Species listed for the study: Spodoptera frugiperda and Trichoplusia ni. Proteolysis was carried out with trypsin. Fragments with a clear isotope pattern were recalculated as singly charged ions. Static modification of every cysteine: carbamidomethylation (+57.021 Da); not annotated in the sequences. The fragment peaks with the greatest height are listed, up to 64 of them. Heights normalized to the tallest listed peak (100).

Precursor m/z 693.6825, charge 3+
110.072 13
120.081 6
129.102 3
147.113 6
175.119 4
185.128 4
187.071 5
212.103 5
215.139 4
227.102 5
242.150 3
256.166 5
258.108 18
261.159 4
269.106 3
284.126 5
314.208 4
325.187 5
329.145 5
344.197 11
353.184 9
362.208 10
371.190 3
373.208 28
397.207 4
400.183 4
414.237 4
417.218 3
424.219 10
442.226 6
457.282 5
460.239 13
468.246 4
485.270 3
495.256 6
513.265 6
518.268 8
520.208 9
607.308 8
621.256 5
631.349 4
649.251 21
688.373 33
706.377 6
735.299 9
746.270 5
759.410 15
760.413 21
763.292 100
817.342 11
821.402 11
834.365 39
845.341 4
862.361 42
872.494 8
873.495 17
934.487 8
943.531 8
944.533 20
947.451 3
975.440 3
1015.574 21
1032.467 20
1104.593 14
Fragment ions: y1 +K 147.113, y3 +PE 373.208, y4 +S 460.239, y5 +F 607.308, y6 +V 706.377, y7 +D 821.402, y8 +L 934.487, y10 +GL 1104.593, b2 +HM 269.106, b4 +NH 520.208, b5 +E 649.251, b6 +N 763.292, b7 +V 862.361, b8 +I 975.440, b9 +G 1032.467, y1-H2O 129.102, y4-H2O 442.226, b6-NH3 746.270, b7-NH3 845.341, a5 621.256, a6 735.299, a7 834.365, a8 947.451, int. PE 227.102, imm(H) 110.072, imm(F) 120.081
Suggested sequence: HMNHENVIGLLDVFSPEK
Probability correct: 99%
Could also be: none
PTMs: none | Mass error: +0.1 ppm | Intensity explained: 55% | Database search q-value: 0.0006 | Precursor neutral mass: 2078.026 Da | Residues whose order the peaks leave open: H1-M2, N3-H4, P16-E17